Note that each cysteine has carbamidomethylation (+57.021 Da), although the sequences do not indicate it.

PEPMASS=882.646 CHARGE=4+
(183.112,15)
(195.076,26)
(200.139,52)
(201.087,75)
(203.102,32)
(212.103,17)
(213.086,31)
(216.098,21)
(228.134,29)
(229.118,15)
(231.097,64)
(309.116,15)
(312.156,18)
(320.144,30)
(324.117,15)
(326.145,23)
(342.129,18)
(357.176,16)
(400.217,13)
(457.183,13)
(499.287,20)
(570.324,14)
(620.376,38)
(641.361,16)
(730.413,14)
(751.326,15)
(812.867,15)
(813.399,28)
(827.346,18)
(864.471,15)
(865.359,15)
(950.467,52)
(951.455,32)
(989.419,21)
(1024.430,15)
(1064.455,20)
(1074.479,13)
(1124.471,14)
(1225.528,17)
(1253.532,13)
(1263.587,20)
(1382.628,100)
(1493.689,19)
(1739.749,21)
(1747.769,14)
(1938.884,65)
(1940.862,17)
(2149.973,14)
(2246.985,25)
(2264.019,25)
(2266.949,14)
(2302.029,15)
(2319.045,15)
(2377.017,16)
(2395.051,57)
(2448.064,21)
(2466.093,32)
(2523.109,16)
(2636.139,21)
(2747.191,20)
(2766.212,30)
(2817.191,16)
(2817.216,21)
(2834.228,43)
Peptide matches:
* AKAEVAAGDHPTDTEMKGEPNNMAGNQSQVETEA, probability 99%
Modifications: none; Molecular formula: C142H227N43O58S2; Calculated mass: 3526.5577 Da; Matched intensity: 62%; Cleavages seen: 17 of 33; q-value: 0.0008; Precursor neutral mass: 3526.555 Da
Labelled peaks:
(183.112,15) = b2-NH3
(195.076,26) = n/a
(200.139,52) = b2
(201.087,75) = y2-H2O
(203.102,32) = int(TE-CO)
(212.103,17) = int(PN)
(213.086,31) = int(TE-H2O)
(216.098,21) = int(QS)
(228.134,29) = int(QV)
(229.118,15) = int(EV)
(231.097,64) = int(TE)
(309.116,15) = n/a
(312.156,18) = n/a
(320.144,30) = y3
(324.117,15) = n/a
(326.145,23) = int(PNN)
(342.129,18) = n/a
(357.176,16) = int(QVE)
(400.217,13) = b4
(457.183,13) = int(PNNM)
(499.287,20) = b5
(570.324,14) = b6
(620.376,38) = n/a
(641.361,16) = b7
(730.413,14) = n/a
(751.326,15) = n/a
(812.867,15) = b16++
(813.399,28) = b9
(827.346,18) = n/a
(864.471,15) = n/a
(865.359,15) = n/a
(950.467,52) = b10
(951.455,32) = n/a
(989.419,21) = n/a
(1024.430,15) = n/a
(1064.455,20) = n/a
(1074.479,13) = n/a
(1124.471,14) = y21-NH3++
(1225.528,17) = n/a
(1253.532,13) = b25-NH3++
(1263.587,20) = b13
(1382.628,100) = n/a
(1493.689,19) = b15
(1739.749,21) = n/a
(1747.769,14) = n/a
(1938.884,65) = b19
(1940.862,17) = n/a
(2149.973,14) = b21
(2246.985,25) = b22-NH3
(2264.019,25) = b22
(2266.949,14) = n/a
(2302.029,15) = n/a
(2319.045,15) = n/a
(2377.017,16) = b23-H2O
(2395.051,57) = b23
(2448.064,21) = b24-H2O
(2466.093,32) = b24
(2523.109,16) = b25
(2636.139,21) = n/a
(2747.191,20) = b27-H2O
(2766.212,30) = n/a
(2817.191,16) = n/a
(2817.216,21) = n/a
(2834.228,43) = b28-H2O

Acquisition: This sample is of Cricetulus griseus origin. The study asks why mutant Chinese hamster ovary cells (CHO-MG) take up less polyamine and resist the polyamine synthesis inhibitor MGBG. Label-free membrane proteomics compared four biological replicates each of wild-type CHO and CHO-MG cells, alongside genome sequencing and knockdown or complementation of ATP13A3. Sample details: strain: CHO cells; material: cells; extract: membrane fraction. The digest was prepared with trypsin. MS instrument: Q Exactive HF. These are deconvoluted peaks, so an ion of higher charge, the precursor included, can appear at its 1+ m/z.